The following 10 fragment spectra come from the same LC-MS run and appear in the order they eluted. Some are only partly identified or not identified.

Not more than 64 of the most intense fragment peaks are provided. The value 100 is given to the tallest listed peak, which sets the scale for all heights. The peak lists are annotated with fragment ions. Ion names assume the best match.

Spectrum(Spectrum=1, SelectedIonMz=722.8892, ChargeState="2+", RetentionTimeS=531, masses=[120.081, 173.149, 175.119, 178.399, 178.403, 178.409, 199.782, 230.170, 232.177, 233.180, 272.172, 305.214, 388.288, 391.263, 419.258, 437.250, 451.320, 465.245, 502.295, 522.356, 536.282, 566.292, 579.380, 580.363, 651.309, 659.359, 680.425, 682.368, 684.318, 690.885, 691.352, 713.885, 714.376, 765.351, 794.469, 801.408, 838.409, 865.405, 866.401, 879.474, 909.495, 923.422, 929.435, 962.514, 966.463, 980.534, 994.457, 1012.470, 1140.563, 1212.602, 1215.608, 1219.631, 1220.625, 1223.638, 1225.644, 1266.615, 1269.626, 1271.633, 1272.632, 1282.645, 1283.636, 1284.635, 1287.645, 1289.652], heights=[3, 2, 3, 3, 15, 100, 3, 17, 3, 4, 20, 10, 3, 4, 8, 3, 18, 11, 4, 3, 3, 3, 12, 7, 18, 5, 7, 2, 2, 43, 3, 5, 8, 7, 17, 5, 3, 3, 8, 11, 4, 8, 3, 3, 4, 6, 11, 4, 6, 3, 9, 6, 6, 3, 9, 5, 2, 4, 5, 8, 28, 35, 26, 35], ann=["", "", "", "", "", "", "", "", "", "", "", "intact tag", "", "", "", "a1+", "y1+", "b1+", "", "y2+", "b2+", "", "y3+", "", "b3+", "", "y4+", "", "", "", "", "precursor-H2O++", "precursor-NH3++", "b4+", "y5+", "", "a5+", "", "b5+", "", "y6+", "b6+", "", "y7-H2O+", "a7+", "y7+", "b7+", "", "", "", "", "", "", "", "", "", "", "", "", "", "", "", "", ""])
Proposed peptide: [+304.2071]-C[+57.0215]ADNTGAK[+304.2071]
Probability: 99%
Alternative assignments: none close

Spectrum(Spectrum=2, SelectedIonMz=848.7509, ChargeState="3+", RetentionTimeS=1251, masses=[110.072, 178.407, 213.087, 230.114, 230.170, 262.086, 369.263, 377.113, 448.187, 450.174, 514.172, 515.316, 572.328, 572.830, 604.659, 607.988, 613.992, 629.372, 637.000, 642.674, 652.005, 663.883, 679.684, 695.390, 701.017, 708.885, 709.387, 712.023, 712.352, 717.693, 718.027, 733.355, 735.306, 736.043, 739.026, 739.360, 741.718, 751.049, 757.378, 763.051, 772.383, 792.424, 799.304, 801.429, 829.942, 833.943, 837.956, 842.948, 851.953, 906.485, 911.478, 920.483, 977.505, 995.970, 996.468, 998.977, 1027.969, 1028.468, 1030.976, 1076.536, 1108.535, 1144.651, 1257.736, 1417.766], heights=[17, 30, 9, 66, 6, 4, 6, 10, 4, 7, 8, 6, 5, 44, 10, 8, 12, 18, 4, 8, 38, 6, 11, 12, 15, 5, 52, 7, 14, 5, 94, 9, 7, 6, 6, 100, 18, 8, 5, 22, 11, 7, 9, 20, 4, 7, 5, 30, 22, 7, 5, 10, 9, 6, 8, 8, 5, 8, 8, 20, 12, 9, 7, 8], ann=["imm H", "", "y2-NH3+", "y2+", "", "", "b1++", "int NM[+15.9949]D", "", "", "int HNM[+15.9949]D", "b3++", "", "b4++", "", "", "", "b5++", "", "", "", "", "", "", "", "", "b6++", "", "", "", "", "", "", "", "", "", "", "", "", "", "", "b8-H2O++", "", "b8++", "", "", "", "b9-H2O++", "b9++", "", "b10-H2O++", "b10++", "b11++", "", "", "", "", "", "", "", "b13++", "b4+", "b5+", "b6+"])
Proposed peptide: [+304.2071]-K[+304.2071]YEDIC[+57.0215]PSTHNM[+15.9949]DVPN
Probability: 99%
Alternative assignments: none close

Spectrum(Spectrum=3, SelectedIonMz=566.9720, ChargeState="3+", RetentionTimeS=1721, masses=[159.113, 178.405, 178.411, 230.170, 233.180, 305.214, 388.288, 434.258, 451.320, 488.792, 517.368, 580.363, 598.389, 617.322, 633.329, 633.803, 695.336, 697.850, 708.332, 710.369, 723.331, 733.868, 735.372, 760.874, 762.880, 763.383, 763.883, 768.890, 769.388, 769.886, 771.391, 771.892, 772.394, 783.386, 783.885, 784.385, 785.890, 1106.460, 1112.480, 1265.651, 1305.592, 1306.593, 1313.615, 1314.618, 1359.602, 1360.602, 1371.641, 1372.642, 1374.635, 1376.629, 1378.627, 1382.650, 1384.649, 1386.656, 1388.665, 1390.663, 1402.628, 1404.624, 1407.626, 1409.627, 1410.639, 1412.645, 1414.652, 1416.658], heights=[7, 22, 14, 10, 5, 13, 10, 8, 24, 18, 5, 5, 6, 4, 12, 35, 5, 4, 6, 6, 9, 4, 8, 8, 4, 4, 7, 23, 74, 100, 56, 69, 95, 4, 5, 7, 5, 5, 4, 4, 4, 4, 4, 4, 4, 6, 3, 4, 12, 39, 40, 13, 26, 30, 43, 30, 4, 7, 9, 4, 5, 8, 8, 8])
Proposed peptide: no confident match

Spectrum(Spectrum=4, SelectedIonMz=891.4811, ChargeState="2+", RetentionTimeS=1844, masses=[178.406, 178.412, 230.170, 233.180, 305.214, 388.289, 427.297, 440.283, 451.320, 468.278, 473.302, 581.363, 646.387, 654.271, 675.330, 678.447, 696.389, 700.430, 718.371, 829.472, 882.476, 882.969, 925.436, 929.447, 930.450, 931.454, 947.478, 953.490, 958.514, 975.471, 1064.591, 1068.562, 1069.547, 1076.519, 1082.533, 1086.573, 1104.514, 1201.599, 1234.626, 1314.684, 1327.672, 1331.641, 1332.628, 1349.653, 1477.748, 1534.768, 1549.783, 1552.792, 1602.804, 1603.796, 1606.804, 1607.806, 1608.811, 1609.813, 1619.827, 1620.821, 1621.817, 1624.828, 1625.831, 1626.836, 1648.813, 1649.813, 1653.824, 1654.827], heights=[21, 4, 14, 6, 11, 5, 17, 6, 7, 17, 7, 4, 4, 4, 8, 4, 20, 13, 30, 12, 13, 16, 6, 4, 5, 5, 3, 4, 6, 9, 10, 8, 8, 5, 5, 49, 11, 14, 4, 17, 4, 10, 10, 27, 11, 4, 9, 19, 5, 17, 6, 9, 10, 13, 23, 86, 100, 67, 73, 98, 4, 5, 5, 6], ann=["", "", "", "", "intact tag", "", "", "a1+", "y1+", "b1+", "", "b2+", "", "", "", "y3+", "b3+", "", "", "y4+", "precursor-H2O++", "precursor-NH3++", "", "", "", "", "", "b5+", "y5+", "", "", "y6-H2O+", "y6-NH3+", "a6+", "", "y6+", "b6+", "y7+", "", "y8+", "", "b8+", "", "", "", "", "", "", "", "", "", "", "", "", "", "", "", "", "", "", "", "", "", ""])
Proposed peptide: [+304.2071]-YIDQEELNK[+304.2071] plus a sodium ion in place of a proton (+21.982 Da), site not determined
Probability: 90%
Alternative assignments: none close

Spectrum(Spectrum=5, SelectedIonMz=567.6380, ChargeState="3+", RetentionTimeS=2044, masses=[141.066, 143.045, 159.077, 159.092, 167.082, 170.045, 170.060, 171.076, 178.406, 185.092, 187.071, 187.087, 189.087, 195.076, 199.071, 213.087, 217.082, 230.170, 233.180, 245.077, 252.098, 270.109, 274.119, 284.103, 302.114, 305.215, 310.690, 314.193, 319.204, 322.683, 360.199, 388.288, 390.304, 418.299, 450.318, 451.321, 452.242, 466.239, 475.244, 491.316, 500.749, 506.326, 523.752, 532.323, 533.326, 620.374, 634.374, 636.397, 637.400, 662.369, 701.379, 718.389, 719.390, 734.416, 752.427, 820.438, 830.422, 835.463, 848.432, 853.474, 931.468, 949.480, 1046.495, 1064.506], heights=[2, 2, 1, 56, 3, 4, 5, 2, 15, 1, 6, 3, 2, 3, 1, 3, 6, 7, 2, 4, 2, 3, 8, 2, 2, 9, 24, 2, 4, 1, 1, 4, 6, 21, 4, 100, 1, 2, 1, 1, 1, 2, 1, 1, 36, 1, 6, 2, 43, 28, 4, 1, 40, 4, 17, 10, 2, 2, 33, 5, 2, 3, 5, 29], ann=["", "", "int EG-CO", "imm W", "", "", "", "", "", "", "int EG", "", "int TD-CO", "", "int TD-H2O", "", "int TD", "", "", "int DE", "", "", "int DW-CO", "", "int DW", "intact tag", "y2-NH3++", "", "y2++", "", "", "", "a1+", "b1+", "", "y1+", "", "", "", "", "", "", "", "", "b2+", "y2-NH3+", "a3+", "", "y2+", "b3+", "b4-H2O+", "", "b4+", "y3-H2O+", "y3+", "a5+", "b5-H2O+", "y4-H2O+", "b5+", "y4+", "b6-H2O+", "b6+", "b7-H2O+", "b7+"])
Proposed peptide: [+304.2071]-IDEGETDWK[+304.2071]
Probability: 99%
Alternative assignments: none close

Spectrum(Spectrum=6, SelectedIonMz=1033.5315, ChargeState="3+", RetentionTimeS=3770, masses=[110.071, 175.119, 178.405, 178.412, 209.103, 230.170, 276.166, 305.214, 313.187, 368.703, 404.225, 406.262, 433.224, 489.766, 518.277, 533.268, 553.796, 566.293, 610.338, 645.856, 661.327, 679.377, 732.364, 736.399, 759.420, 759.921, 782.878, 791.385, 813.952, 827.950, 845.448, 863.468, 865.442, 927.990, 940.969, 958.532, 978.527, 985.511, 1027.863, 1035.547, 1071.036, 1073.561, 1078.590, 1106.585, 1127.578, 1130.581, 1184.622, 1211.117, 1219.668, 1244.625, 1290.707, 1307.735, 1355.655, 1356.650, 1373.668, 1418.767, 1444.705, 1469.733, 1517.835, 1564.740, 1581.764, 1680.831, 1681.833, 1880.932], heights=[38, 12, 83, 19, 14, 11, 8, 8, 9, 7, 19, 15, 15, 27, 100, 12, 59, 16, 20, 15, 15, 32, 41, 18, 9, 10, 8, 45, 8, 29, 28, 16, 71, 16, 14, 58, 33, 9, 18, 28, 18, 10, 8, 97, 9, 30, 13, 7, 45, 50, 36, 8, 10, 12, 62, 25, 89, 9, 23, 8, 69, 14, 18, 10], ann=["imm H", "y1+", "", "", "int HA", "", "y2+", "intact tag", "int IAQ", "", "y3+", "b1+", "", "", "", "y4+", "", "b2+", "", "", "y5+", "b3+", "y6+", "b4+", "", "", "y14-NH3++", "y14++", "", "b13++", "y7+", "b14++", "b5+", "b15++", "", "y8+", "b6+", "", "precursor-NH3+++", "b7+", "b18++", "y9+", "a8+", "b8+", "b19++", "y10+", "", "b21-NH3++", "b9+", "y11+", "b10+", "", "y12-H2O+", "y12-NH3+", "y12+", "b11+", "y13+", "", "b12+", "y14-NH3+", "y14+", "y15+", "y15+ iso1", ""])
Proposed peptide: [+304.2071]-TC[+57.0215]LGELGAIAQVHAENGDIIAQEQTR
Probability: 99%
Alternative assignments: none close

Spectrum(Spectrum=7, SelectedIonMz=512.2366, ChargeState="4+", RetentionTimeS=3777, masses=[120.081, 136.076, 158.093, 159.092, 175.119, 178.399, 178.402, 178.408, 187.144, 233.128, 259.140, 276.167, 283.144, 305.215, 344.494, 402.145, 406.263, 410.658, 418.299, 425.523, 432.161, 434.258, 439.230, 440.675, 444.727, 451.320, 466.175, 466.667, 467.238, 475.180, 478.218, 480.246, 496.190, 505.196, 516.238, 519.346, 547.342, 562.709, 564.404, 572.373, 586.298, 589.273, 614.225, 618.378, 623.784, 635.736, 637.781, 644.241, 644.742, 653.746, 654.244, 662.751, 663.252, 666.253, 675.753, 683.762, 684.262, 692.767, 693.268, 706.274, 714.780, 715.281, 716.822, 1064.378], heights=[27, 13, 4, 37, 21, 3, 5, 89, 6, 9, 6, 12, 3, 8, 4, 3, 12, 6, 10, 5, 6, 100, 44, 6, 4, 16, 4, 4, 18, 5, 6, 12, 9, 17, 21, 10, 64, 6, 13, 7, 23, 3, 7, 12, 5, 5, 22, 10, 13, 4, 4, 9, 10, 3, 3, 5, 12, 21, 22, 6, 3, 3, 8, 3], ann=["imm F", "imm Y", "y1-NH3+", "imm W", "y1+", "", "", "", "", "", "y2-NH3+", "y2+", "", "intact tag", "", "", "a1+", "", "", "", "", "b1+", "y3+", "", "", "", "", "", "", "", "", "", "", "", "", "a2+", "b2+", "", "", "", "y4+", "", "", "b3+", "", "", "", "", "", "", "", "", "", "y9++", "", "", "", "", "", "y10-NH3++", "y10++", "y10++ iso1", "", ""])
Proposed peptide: [+304.2071]-ELAPYDENWFYTR + a calcium ion in place of two protons (+37.947 Da) (site open)
Probability: 90%
Alternative assignments: none close

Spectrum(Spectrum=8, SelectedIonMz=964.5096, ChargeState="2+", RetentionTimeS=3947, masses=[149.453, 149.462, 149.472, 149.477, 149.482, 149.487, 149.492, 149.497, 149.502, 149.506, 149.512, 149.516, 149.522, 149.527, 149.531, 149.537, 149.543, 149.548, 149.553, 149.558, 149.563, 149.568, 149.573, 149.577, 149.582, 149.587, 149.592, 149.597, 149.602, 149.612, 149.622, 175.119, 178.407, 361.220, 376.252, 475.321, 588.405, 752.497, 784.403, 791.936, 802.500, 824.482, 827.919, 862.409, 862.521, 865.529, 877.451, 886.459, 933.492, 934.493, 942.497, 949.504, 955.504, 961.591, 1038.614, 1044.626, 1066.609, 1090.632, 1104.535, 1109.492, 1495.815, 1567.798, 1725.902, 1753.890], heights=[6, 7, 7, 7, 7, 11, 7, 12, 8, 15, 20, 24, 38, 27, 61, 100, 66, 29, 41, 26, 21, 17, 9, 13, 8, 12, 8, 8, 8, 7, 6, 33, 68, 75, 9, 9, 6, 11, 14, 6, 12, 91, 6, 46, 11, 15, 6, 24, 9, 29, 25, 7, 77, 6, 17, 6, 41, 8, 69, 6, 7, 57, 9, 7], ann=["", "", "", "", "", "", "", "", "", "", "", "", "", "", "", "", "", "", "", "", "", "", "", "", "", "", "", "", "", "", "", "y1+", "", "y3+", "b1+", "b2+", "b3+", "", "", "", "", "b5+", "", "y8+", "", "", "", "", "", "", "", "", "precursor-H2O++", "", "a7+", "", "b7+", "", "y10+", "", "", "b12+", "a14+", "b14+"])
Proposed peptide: [+304.2071]-AVLVDLEPGTMDSVR + a sodium ion in place of a proton (+21.982 Da) (site open)
Probability: 90%
Alternative assignments: none close

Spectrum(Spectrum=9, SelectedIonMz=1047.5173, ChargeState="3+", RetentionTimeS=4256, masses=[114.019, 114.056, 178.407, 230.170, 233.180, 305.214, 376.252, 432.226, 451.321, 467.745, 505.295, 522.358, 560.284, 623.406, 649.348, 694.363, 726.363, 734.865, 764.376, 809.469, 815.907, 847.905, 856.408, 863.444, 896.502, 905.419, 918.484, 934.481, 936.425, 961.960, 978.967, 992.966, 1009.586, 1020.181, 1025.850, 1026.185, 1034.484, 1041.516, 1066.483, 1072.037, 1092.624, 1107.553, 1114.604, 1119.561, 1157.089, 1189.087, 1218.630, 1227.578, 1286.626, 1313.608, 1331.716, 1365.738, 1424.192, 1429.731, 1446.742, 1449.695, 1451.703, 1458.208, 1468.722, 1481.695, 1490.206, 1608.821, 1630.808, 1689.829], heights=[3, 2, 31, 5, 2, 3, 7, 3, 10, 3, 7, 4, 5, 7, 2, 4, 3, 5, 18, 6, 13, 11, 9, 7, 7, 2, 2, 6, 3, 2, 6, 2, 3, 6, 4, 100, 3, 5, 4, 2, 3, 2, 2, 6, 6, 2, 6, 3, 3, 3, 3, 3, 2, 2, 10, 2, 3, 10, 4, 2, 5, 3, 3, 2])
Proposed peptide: no peptide assigned

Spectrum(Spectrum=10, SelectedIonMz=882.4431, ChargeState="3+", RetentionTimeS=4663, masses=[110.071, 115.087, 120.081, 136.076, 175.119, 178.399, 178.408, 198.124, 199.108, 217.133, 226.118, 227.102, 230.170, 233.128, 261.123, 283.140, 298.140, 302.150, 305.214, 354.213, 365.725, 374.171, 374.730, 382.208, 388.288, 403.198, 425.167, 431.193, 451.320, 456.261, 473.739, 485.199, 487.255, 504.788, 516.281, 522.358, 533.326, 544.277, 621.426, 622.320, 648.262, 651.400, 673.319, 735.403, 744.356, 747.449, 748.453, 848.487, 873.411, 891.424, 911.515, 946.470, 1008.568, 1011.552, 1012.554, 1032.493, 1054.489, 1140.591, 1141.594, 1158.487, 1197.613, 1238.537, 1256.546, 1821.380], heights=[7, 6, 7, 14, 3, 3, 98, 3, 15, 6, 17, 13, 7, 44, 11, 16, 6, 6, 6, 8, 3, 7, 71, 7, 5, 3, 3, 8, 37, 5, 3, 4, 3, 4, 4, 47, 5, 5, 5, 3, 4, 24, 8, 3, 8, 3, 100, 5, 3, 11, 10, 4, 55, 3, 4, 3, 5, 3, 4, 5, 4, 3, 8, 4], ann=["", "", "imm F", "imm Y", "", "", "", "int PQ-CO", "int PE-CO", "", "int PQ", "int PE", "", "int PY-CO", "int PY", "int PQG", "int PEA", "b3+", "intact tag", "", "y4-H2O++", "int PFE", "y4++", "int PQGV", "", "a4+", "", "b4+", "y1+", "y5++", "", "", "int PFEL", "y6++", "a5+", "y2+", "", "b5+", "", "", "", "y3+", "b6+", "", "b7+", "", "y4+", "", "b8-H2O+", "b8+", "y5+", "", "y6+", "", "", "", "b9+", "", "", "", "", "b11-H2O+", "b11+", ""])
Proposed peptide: GPFELEAFYSDPQGVPYPEAK[+304.2071]
Probability: 99%
Alternative assignments: none close

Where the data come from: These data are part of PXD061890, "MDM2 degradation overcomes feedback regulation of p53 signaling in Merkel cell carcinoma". Organism: Homo sapiens. Proteins were subjected to digestion with trypsin. Instrument: Orbitrap Fusion Lumos, HCD.